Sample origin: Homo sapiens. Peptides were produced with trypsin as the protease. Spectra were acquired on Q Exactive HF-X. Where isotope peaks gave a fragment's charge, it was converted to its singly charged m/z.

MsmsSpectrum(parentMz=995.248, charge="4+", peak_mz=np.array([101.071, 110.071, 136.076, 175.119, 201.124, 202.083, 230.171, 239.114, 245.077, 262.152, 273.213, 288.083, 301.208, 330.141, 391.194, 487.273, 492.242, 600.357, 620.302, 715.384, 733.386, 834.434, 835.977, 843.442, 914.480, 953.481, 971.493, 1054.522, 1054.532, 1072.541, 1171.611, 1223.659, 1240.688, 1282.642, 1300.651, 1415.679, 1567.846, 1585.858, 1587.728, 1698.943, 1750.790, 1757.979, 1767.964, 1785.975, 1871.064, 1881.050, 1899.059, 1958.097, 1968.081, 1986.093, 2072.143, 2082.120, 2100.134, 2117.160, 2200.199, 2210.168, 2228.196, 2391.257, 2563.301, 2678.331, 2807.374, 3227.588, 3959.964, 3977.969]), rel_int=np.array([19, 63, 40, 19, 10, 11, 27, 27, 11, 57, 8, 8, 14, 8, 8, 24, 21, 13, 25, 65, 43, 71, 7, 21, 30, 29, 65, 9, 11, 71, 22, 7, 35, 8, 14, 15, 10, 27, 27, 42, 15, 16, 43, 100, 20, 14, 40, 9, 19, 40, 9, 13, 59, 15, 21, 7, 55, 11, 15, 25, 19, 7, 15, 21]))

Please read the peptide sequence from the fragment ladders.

The 4+ precursor at m/z 995.248 corresponds to a neutral mass of 3976.963 Da.

y-ion ladder, read starting at the C-terminus, from H2O plus a proton (19.018):
y1 175.119: +156.101 = R
y2 262.152: +87.033 = S
y3 391.194: +129.042 = E
y4 492.242: +101.048 = T
y5 620.302: +128.060 = Q
y6 733.386: +113.084 = L/I
y7 834.434: +101.048 = T
y8 971.493: +137.059 = H
y9 1072.541: +101.048 = T
y10 1171.611: +99.070 = V
y11 1300.651: +129.040 = E
y12 1415.679: +115.028 = D
y14 1587.728: +172.049 = a gap that fits D + G (order open)
y15 1750.790: +163.062 = Y
Gap from the last y ion to MH+: 2227.18 = a stretch that the mass alone does not identify

Stepping through the b ions from the N-terminus, beginning from a proton (1.007):
b1 301.208: +300.201 = A with the terminal +229.16
b 487.273: +186.065 = a gap that fits W, or A + D, or E + G (order open)
b 600.357: +113.084 = L/I
b 715.384: +115.027 = D
b 843.442: +128.058 = Q
b 914.480: +71.038 = A
b 1240.688: +326.208 = a stretch that the mass alone does not identify
b 1585.858: +345.170 = a stretch that the mass alone does not identify
b 1698.943: +113.085 = L/I
b 1785.975: +87.032 = S
b 1899.059: +113.084 = L/I
b 1986.093: +87.034 = S
b 2100.134: +114.041 = N
b 2228.196: +128.062 = Q
b 2391.257: +163.061 = Y
b 2563.301: +172.044 = a gap that fits D + G (order open)
b 2678.331: +115.030 = D
b 2807.374: +129.043 = E

Reading, N- to C-terminus: [TMT6plex]-A<186.065>LDQA<326.208><345.170>LSLSNQY<172.044>DEVTHTLQTESR (unresolved stretches are given as masses). Read L as L or I.

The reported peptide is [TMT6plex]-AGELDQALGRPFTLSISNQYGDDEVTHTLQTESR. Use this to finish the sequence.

GE accounts for the 186.065 gap (calc. 186.064).
LGR accounts for the 326.208 gap (calc. 326.207).
PFT accounts for the 345.170 gap (calc. 345.169).
GD accounts for the 172.044 gap (calc. 172.048).
The whole peptide comes to 3976.961 Da, against 3976.963 measured.

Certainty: 0.99
Peak annotations:
b15+: 1785.975
y7+: 834.434
y9+: 1072.541
b5+: 715.384
y8+: 971.493
immonium H: 110.071
b18+: 2100.134
y2+: 262.152
b19+: 2228.196
b15-H2O+: 1767.964
y6+: 733.386
b14+: 1698.943
b17+: 1986.093
immonium Y: 136.076
b16+: 1899.059
b10+: 1240.688
b7+: 914.480
y8-H2O+: 953.481
y14+: 1587.728
intact tag: 230.171
int. TH: 239.114
b13+: 1585.858
y5+: 620.302
b23+: 2678.331
b3+: 487.273
y10+: 1171.611
b6+: 843.442
y4+: 492.242
a19+: 2200.199
p+: 3977.969
a16+: 1871.064
immonium Q: 101.071
y1+: 175.119
b24+: 2807.374
b17-H2O+: 1968.081
a15+: 1757.979
y12+: 1415.679
b22+: 2563.301
y15+: 1750.790
y11+: 1300.651
b16-H2O+: 1881.050
b1+: 301.208
b4+: 600.357
b18-H2O+: 2082.120
y9-H2O+: 1054.532
b20+: 2391.257
int. DE: 245.077
int. SN: 202.083
b13-H2O+: 1567.846
int. LS: 201.124
a17+: 1958.097
a18+: 2072.143
int. SNQ: 330.141
y3+: 391.194
a1+: 273.213
int. GDD: 288.083
y11-H2O+: 1282.642
b28-H2O+: 3227.588
b10-NH3+: 1223.659
b19-H2O+: 2210.168